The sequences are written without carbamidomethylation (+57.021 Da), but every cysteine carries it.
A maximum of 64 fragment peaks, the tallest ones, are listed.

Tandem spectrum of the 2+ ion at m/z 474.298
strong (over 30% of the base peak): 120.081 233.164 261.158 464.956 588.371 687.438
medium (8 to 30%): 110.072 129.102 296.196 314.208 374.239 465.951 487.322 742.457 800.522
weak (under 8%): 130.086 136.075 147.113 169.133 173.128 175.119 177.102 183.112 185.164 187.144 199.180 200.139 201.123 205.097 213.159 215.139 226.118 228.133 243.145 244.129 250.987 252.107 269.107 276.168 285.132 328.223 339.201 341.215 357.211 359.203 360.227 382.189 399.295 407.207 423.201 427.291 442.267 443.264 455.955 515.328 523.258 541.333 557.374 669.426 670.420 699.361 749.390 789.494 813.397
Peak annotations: y1 at 147.113, y3 at 374.239, y4 at 487.322, y5 at 588.371, y7 at 800.522, b2 at 261.158, b3 at 360.227, b6 at 687.438, y1-H2O at 129.102, y1-NH3 at 130.086, y2-H2O at 243.145, y2-NH3 at 244.129, y3-NH3 at 357.211, b4-H2O at 443.264, b6-H2O at 669.426, a2 at 233.164, int. VT-CO at 173.128, int. VT-H2O at 183.112, int. LV-CO at 185.164, int. TI-CO at 187.144, int. LN-CO at 200.139, int. VT at 201.123, int. LV at 213.159, int. TI at 215.139, int. LN at 228.133, int. LVT-H2O at 296.196, int. LVT at 314.208, int. TIL at 328.223, int. ILN at 341.215, int. LVTI at 427.291, int. TILN at 442.267, immonium F at 120.081
Match: FLVTILNK (firm)
Chemical formula: C46H78N10O11
Calculated mass: 946.5852 Da
Matched intensity: 81%
Protein match: Gamma-tubulin complex component 5 (TUBGCP5, Q96RT8)
Protein positions: 993-1000
Neutral mass: 946.581 Da
Residues whose order the peaks leave open: none

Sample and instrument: The sample was taken from Homo sapiens. Fragmentation by HCD.